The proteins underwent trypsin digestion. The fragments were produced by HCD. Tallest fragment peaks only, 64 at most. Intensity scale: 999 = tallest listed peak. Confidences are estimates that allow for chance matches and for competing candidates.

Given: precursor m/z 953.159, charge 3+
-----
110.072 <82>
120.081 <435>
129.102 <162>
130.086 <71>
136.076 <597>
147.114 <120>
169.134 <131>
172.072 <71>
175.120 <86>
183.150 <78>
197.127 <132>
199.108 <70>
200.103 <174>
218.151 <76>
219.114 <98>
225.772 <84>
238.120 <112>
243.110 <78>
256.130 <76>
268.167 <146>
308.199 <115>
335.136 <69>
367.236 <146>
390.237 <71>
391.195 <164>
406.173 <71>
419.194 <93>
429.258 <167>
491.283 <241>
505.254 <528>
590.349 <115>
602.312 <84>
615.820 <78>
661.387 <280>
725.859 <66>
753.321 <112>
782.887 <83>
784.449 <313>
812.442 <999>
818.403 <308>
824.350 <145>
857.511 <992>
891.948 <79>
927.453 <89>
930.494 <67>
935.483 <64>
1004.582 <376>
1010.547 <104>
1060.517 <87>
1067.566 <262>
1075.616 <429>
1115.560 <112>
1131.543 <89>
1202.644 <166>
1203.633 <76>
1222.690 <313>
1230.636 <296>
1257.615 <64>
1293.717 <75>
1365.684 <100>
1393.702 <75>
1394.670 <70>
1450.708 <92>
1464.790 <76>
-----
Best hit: SRFNPPLPTGYYGNAFAFPVAVTTAAK (0.99)
Elemental formula: C135H197N33O36
Bonds covered: 19 of 26
Neutral mass: 2856.455 Da
Order taken from the database: S1-N4, P6-L7, P8-T9, P19-V20, T24-A25
Peak assignments: y1 = 147.114, y2 = 218.151, y4 = 390.237, y5 = 491.283, y6 = 590.349, y7 = 661.387, y9 = 857.511, y9²⁺ = 429.258, y10 = 1004.582, y11 = 1075.616, y12 = 1222.690, y13 = 1293.717, y15 = 1464.790, b4 = 505.254, b5 = 602.312, b7 = 812.442, b9 = 1010.547, b10 = 1067.566, b11 = 1230.636, b11²⁺ = 615.820, b12 = 1393.702, b13 = 1450.708, b13²⁺ = 725.859, b14²⁺ = 782.887, b15²⁺ = 818.403, b16²⁺ = 891.948, b17²⁺ = 927.453, y1-H2O = 129.102, y1-NH3 = 130.086, a7 = 784.449, a11 = 1202.644, int(PV-CO) = 169.134, int(GN) = 172.072, int(PV) = 197.127, int(PT) = 199.108, int(AF) = 219.114, int(PTG-H2O) = 238.120, int(GNA) = 243.110, int(PTG) = 256.130, int(PVA) = 268.167, int(PPL) = 308.199, int(YGN) = 335.136, int(PVAV) = 367.236, int(YGNA) = 406.173, int(PTGY) = 419.194, F immonium = 120.081, Y immonium = 136.076